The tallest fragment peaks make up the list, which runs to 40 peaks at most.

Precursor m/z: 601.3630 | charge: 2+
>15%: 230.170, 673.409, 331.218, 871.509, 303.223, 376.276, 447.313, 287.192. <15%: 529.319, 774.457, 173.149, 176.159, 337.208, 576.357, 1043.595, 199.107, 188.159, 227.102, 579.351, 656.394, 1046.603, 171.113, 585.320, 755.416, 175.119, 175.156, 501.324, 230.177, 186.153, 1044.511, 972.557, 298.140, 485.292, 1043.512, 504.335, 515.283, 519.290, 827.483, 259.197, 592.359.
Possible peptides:
  [TMT6plex]-TPTPEAK[TMT6plex] (almost certain, 99%)
Modifications: a TMT 6/10/11-plex tag on the N-terminus and a TMT 6/10/11-plex tag on K7; Formula: C48[13C]8H94N10[15N]2O16; Mass error: -0.4 ppm; Intensity explained: 75%; Backbone bonds with an ion: 6 of 6; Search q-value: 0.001; Precursor neutral mass: 1200.711 Da
Fragment matches: 171.113 PT-CO internal | 199.107 PT internal | 227.102 PE internal | 230.170 tag ion | 298.140 PEA internal | 303.223 a_1 | 331.218 b_1 | 337.208 y_4^2 | 376.276 y_1 | 447.313 y_2 | 501.324 a_3 | 529.319 b_3 | 576.357 y_3 | 592.359 prec-H2O^2 | 673.409 y_4 | 755.416 b_5 | 774.457 y_5 | 871.509 y_6

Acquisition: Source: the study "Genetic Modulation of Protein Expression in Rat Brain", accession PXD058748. Material from Rattus norvegicus was analysed. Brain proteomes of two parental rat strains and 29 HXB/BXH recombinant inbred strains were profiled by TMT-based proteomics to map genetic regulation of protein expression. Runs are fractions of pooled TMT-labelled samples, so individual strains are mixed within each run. Recorded for this sample: material: whole brain. The protease here was trypsin. Fragmentation by HCD; spectra measured on Orbitrap Fusion.